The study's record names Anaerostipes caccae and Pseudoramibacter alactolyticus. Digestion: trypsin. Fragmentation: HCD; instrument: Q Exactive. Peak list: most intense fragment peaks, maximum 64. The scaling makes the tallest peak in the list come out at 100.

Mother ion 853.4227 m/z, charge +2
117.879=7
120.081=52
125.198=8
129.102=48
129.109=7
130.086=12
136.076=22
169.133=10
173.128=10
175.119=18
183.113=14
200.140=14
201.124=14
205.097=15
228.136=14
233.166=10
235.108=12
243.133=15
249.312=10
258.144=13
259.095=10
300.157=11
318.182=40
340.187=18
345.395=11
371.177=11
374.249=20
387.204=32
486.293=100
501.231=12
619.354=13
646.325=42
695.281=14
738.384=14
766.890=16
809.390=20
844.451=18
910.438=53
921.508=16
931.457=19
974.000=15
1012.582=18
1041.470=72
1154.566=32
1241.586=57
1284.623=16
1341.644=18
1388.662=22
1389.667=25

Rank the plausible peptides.
- FGIFSLMTYC[Carbamidomethyl]PLEK | very high

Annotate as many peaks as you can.
mz,ion
486.293,y4
646.325,y5 +C[Carbamidomethyl]
809.390,y6 +Y
910.438,y7 +T
1041.470,y8 +M
1154.566,y9 +L
1241.586,y10 +S
1388.662,y11 +F
205.097,b2 +FG
318.182,b3 +I
129.102,y1-H2O
130.086,y1-NH3
258.144,y2-H2O
173.128,int(SL-CO)
183.113,int(SL-H2O)
201.124,int(SL)
235.108,int(FS)
243.133,int(LE)
340.187,int(PLE)
371.177,int(C[Carbamidomethyl]PL)
120.081,imm. F
136.076,imm. Y
1389.667,y11 M+1

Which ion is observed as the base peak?
The ion observed at m/z 486.293 is y4. It represents the last 4 residues (PLEK), charge 1+.

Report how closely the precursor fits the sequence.
With a calculated m/z of 853.4200, the error comes to +3.1 ppm.

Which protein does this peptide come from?
Transcriptional regulator, DeoR family (ANACAC_00422, B0MA48, Anaerostipes caccae), residues 223 to 236.